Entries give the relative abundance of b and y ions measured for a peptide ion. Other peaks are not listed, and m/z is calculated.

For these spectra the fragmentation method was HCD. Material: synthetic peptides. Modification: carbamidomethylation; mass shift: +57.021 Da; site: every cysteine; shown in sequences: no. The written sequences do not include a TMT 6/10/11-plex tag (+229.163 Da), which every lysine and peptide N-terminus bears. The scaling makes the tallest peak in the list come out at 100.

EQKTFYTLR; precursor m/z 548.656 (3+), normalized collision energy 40
(175.119 100) y1+
(288.203 9) y2+
(359.213 23) b1+
(389.251 7) y3+
(422.768 18) b3++
(473.292 39) b4++
(487.271 11) b2+
(546.826 64) b5++
(552.314 10) y4+
(579.348 5) y7++
(628.358 44) b6++
(643.377 19) y8++
(678.882 27) b7++
(699.382 14) y5+
(735.424 19) b8++
(800.430 13) y6+
(1255.709 1) b6+

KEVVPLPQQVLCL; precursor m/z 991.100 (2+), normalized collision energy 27
(292.133 22) y2+
(405.217 10) y3+
(504.285 2) y4+
(562.876 15) b6++
(587.428 4) b1+
(611.402 2) b7++
(632.344 4) y5+
(675.431 15) b8++
(716.471 4) b2+
(739.461 66) b9++
(788.995 100) b10++
(815.539 12) b3+
(845.537 56) b11++
(857.455 30) y7+
(914.608 61) b4+
(925.552 18) b12++
(1011.660 2) b5+
(1067.592 12) y9+
(1124.744 46) b6+
(1166.660 2) y10+
(1349.856 5) b8+
(1477.914 3) b9+
(1576.983 3) b10+
(1690.067 2) b11+

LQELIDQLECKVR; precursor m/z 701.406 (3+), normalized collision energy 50
(175.119 44) y1+
(274.187 7) y2+
(343.254 65) b1+
(396.242 4) y4++
(471.313 55) b2+
(600.355 100) b3+
(631.445 2) y3+
(713.440 37) b4+
(791.476 8) y4+
(826.524 7) b5+
(920.518 7) y5+
(941.551 19) b6+
(1033.603 5) y6+
(1069.609 3) b7+
(1161.661 8) y7+
(1276.688 5) y8+
(1389.772 2) y9+
(1502.856 1) y10+

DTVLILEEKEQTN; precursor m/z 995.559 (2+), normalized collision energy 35
(133.061 4) y1+
(234.108 3) y2+
(345.197 83) b1+
(362.167 1) y3+
(446.245 81) b2+
(545.313 98) b3+
(658.397 100) b4+
(750.458 16) b9++
(771.481 54) b5+
(814.979 27) b10++
(848.468 14) y5+
(879.008 23) b11++
(884.565 21) b6+
(929.532 13) b12++
(977.510 12) y6+
(1013.608 14) b7+
(1106.553 12) y7+
(1142.651 8) b8+
(1219.637 18) y8+
(1332.721 9) y9+
(1445.805 6) y10+
(1544.873 1) y11+

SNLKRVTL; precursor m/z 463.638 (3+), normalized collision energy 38
(132.102 17) y1+
(233.150 32) y2+
(317.202 19) b1+
(423.292 4) y5++
(431.245 94) b2+
(451.297 100) b4++
(479.834 7) y6++
(488.319 6) y4+
(529.348 10) b5++
(536.856 14) y7++
(544.329 12) b3+

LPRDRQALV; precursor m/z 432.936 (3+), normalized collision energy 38
(118.086 41) y1+
(231.170 22) y2+
(298.708 22) b3++
(343.254 76) b1+
(356.221 84) b4++
(429.251 3) y7++
(434.272 100) b5++
(477.778 32) y8++
(498.301 16) b6++
(533.820 14) b7++
(586.367 27) y5+
(590.362 5) b8++
(701.394 14) y6+
(711.435 5) b4+

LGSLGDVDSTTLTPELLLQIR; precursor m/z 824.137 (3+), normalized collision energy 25
(175.119 6) y1+
(288.203 6) y2+
(416.262 7) y3+
(487.308 3) b3+
(491.308 28) y8++
(529.346 9) y4+
(541.832 9) y9++
(600.392 4) b4+
(642.430 7) y5+
(657.413 3) b5+
(755.514 7) y6+
(772.440 14) b6+
(871.509 9) b7+
(884.556 3) y7+
(981.609 100) y8+
(986.536 13) b8+
(1073.568 7) b9+
(1082.657 43) y9+
(1174.615 7) b10+
(1195.741 13) y10+
(1275.663 6) b11+
(1296.789 6) y11+
(1388.747 6) b12+
(1489.795 10) b13+

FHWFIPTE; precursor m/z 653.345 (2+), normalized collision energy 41
(148.060 5) y1+
(249.108 29) y2+
(346.161 22) y3+
(377.239 25) b1+
(424.226 8) b4++
(514.298 100) b2+
(700.377 30) b3+
(847.445 15) b4+
(960.529 1) b5+

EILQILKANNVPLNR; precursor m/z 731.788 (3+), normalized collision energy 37
(175.119 72) y1+
(289.162 11) y2+
(359.213 83) b1+
(472.297 61) b2+
(499.299 100) y4+
(585.381 50) b3+
(598.367 17) y5+
(627.878 22) y9++
(648.936 72) b7++
(684.455 44) b8++
(712.410 17) y6+
(713.440 67) b4+
(740.962 22) y11++
(741.476 44) b9++
(798.498 100) b10++
(804.991 22) y12++
(826.524 28) b5+
(848.032 61) b11++
(861.533 28) y13++
(897.490 39) y8+
(918.075 22) y14++
(939.608 17) b6+
(953.101 6) b13++
(1010.122 22) b14++

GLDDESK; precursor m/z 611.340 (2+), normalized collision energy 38
(287.192 26) b1+
(376.276 47) y1+
(400.276 23) b2+
(463.308 44) y2+
(515.303 100) b3+
(592.350 71) y3+
(630.330 92) b4+
(707.377 85) y4+
(759.372 36) b5+
(822.404 26) y5+
(846.404 13) b6+
(935.488 11) y6+

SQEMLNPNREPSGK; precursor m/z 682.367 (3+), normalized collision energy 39
(260.668 1) y3++
(309.195 13) y4++
(317.202 22) b1+
(376.276 12) y1+
(433.297 18) y2+
(445.261 16) b2+
(451.766 7) y6++
(508.788 2) y7++
(520.329 19) y3+
(557.314 24) y8++
(574.303 43) b3+
(614.336 10) y9++
(617.382 100) y4+
(650.337 26) b9++
(670.878 7) y10++
(705.344 42) b4+
(714.859 17) b10++
(736.398 21) y11++
(746.425 19) y5+
(800.919 8) y12++
(818.428 28) b5+
(864.949 10) y13++
(932.471 45) b6+
(1113.621 4) y8+
(1143.567 2) b8+
(1227.664 3) y9+
(1428.710 2) b10+

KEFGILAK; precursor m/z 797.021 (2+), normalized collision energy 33
(376.276 100) y1+
(447.313 71) y2+
(460.784 7) b4++
(517.326 16) b5++
(560.397 55) y3+
(573.868 23) b6++
(587.428 63) b1+
(609.387 18) b7++
(673.481 12) y4+
(716.471 57) b2+
(730.502 40) y5+
(863.539 26) b3+
(877.571 40) y6+
(920.561 23) b4+
(1006.613 48) y7+
(1033.645 48) b5+
(1146.729 39) b6+
(1217.766 24) b7+

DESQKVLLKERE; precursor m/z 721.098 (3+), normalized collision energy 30
(148.060 12) y1+
(304.162 62) y2+
(345.197 100) b1+
(433.204 16) y3+
(452.277 6) y5++
(474.240 37) b2+
(523.798 37) b5++
(558.353 9) y7++
(561.272 9) b3+
(573.332 56) b6++
(629.874 37) b7++
(686.416 25) b8++
(736.982 12) y8++
(790.462 16) y4+
(801.011 9) y9++
(844.527 44) y10++
(865.045 9) b9++
(903.546 19) y5+
(909.048 75) y11++
(929.566 56) b10++
(1016.630 25) y6+
(1115.699 9) y7+

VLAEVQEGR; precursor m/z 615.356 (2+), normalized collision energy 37
(175.119 46) y1+
(232.140 77) y2+
(329.239 71) b1+
(361.183 7) y3+
(442.323 36) b2+
(489.242 7) y4+
(513.360 35) b3+
(588.310 36) y5+
(642.402 100) b4+
(717.353 11) y6+
(741.471 38) b5+
(788.390 32) y7+
(869.529 23) b6+
(901.474 68) y8+
(998.572 16) b7+